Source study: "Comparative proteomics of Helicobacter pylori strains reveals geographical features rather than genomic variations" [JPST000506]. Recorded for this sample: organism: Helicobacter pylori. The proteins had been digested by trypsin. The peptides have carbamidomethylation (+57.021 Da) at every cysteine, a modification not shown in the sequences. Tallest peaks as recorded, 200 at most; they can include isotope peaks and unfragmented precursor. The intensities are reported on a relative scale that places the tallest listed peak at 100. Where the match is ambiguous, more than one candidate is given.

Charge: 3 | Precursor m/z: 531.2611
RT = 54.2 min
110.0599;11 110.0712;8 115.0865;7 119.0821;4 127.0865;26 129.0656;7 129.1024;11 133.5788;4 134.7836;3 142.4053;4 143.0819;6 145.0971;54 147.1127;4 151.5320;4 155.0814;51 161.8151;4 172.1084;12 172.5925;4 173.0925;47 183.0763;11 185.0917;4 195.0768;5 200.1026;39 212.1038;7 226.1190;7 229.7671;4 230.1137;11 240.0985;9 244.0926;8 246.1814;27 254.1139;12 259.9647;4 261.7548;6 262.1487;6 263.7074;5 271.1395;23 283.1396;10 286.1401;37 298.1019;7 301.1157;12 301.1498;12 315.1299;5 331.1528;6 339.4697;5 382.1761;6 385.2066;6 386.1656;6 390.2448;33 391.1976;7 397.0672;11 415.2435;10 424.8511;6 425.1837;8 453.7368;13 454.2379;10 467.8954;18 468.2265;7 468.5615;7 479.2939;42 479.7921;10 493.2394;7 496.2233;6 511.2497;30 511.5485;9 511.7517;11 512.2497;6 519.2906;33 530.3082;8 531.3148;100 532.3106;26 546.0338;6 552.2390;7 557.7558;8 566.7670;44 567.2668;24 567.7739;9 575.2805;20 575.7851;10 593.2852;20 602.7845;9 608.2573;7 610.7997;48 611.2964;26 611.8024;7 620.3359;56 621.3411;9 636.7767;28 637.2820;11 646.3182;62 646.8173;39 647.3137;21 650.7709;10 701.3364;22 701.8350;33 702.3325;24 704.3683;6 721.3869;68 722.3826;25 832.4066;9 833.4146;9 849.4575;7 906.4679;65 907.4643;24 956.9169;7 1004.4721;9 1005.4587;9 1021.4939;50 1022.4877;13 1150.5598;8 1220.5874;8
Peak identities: 115.0865 = internal AA-CO | 129.1024 = y1-H2O+ | 143.0819 = internal AA | 145.0971 = a2+ | 147.1127 = y1+ | 155.0814 = b2-H2O+ | 172.1084 = internal QA-CO | 173.0925 = b2+ | 200.1026 = internal QA | 212.1038 = internal TQ-H2O | 230.1137 = internal TQ | 244.0926 = internal QD | 271.1395 = internal QAA | 283.1396 = b3-H2O+ | 301.1157 = internal QDG | 301.1498 = b3+ | 315.1299 = internal AQD | 386.1656 = internal AAQD | 390.2448 = y3+ | 453.7368 = y8++ | 454.2379 = y8++ 13C | 511.2497 = y9++ | 511.7517 = y9++ 13C | 512.2497 = y9++ 13C2 | 519.2906 = y4+ | 566.7670 = y10-NH3++ | 567.2668 = y10-NH3++ 13C | 567.7739 = y10-NH3++ 13C2 | 575.2805 = y10++ | 575.7851 = y10++ 13C | 610.7997 = y11++ | 611.2964 = y11++ 13C | 611.8024 = y11++ 13C2 | 620.3359 = y5+ | 621.3411 = y5+ 13C | 646.3182 = y12++ | 646.8173 = y12++ 13C | 647.3137 = y12++ 13C2 | 701.3364 = y13-H2O++ | 701.8350 = y13-NH3++ | 702.3325 = y13-NH3++ 13C | 721.3869 = y6+ | 906.4679 = y8+ | 907.4643 = y8+ 13C | 1004.4721 = y9-NH3+ | 1021.4939 = y9+ | 1220.5874 = y11+
Peptide call: ATQAAQDGQTTESRK, 0.99
PTMs: none
Elemental formula: C62H106N22O27
Error: +1.1 ppm
Bonds covered: 11 of 14
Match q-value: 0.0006
Taxon: Helicobacter pylori
Order taken from the database: A1-T2, G8-Q9, S13-R14